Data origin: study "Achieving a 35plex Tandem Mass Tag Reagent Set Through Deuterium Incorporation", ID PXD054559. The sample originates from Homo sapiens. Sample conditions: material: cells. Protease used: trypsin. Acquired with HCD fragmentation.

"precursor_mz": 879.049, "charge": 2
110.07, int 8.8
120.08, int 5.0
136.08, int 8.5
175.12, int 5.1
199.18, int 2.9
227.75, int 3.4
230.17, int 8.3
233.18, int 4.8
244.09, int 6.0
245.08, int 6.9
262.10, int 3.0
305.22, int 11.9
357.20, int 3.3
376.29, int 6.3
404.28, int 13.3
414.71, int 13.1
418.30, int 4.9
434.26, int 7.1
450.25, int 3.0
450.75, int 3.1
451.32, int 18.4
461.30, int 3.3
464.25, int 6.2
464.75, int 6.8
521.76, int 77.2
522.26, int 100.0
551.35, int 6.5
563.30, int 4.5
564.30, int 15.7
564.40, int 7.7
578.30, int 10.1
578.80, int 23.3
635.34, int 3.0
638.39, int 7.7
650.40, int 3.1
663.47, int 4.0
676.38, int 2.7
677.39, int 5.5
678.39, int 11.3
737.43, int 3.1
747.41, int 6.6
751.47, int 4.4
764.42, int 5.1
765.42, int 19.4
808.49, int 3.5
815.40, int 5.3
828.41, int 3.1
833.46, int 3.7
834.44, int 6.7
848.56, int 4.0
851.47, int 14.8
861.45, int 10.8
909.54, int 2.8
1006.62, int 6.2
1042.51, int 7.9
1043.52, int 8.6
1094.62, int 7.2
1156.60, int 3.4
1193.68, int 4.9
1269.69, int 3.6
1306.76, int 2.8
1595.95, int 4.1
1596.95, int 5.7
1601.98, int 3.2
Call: [+304.2071]-VFSLGTGQVIK[+304.2071] [high]
Modifications: a TMTpro tag on the N-terminus and a TMTpro tag on K11
Backbone bonds with an ion: 9 of 10
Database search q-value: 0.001
Observed mass: 1756.083 Da
Cleavage: one end was not made by the enzyme
Fragment annotation:
- 120.08: imm F
- 305.22: tag ion
- 376.29: a1
- 404.28: b1
- 451.32: y1
- 551.35: b2
- 564.40: y2
- 638.39: b3
- 663.47: y3
- 751.47: b4
- 808.49: b5
- 848.56: y5
- 909.54: b6
- 1006.62: y7
- 1094.62: b8
- 1193.68: b9
- 1306.76: b10